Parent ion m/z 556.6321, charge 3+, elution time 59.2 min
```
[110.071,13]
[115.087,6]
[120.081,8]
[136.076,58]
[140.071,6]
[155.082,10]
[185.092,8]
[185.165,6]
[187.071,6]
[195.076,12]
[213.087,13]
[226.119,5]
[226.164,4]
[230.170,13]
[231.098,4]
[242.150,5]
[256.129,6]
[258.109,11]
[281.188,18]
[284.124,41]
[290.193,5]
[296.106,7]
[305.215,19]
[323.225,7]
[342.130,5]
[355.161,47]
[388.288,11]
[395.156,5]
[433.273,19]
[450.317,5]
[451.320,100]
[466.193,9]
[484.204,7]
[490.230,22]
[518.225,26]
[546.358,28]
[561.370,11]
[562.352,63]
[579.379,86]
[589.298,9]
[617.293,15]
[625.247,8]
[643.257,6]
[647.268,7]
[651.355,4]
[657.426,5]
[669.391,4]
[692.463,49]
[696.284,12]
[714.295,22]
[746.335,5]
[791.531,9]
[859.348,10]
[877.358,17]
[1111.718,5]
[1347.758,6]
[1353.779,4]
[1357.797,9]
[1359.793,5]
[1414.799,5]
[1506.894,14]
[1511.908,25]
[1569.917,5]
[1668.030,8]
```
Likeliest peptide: ETEPGEAYVIQK(tmtpro)
Confidence: confident, 99%
Modifications: a TMTpro tag on K12
Theoretical neutral mass: 1666.8739 Da
Share of listed intensity explained: 66%
Cleavages seen: 7 of 11
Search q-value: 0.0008
Source protein: Microtubule-associated protein 1B (Map1b, P15205)
Protein's organism: Rattus norvegicus
Neutral mass: 1666.874 Da
Peaks accounted for: 136.076 = imm. Y, 155.082 = internal PG, 187.071 = internal GE, 213.087 = b2-H2O, 226.164 = y1++, 231.098 = b2, 242.150 = internal IQ, 258.109 = internal GEA, 284.124 = internal EPG, 290.193 = y2++, 305.215 = cleaved tag, 342.130 = b3-H2O, 355.161 = internal PGEA, 451.320 = y1, 518.225 = internal PGEAY, 561.370 = y2-H2O, 562.352 = y2-NH3, 579.379 = y2, 617.293 = internal PGEAYV, 625.247 = b6-H2O, 643.257 = b6, 692.463 = y3, 696.284 = b7-H2O, 714.295 = b7, 791.531 = y4, 859.348 = b8-H2O, 877.358 = b8

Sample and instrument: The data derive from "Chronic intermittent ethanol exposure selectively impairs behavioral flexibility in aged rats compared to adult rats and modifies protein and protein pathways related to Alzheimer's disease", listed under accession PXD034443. Sample species: Rattus norvegicus. Experimental condition: material: hippocampus; time: young adult (8 weeks old at start); tmt mix: ethanol gavage and water gavage rats; fraction: 9. Proteolysis was carried out with trypsin. Analysis was carried out on Q Exactive HF.